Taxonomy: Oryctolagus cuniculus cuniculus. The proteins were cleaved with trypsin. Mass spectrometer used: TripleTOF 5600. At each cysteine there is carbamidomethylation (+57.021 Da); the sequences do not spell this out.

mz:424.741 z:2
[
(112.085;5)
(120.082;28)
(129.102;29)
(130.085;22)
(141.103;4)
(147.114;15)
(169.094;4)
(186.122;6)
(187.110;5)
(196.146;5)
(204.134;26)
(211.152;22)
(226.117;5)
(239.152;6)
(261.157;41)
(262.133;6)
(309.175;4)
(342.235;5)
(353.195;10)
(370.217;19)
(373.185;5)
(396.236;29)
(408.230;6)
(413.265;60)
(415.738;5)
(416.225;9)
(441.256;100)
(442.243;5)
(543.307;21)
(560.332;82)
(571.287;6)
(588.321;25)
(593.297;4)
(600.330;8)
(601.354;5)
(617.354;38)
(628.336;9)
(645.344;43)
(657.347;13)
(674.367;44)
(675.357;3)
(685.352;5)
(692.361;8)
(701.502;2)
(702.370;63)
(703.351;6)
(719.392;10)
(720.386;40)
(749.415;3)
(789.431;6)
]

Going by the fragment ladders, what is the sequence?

Given a precursor m/z of 424.741 and a charge of 2+, the neutral mass equals 847.467 Da.

With water plus a proton (19.018) as the starting point, the y ladder from the C-terminus reads:
y1 147.114: +128.096 = K
y2 204.134: +57.020 = G
y3 261.157: +57.023 = G
y4 408.230: +147.073 = F
y? 593.297: +185.067 = a gap consistent with A + N, or G + Q
y? 692.361: +99.064 = V
Last y ion to whole peptide (MH+): 156.11 = R

Take a proton (1.007) as the start and read the b series from the N-terminus:
b? 370.217: +369.210 = residues left unassigned
b? 441.256: +71.039 = A
b? 588.321: +147.065 = F
b? 645.344: +57.023 = G
b? 702.370: +57.026 = G
Step from the final b ion to the whole peptide (MH+ - H2O): 128.09 = K

From b 370.217, y 593.297 and the neutral mass: 114.03 = tentatively N, or G + G

Reading, N- to C-terminus: RV(114.03 Da)AFGGK (unresolved stretches are given as masses).

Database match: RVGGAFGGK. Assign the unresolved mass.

114.03 = GG (calculated 114.043)
Its calculated mass is 847.466 Da, and the precursor gives 847.467.

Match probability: 99%
Fragment assignments:
112.085,R-NH3 immonium
120.082,F immonium
129.102,y1-H2O
130.085,y1-NH3
147.114,y1
186.122,y2-H2O
187.110,y2-NH3
204.134,y2
239.152,b2-NH3
261.157,y3
353.195,b4-NH3
370.217,b4
408.230,y4
415.738,parent-H2O²⁺
416.225,parent-NH3²⁺
441.256,b5
560.332,a6
571.287,b6-NH3
588.321,b6
593.297,y7
617.354,a7
645.344,b7
674.367,a8
675.357,y8-NH3
685.352,b8-NH3
692.361,y8
702.370,b8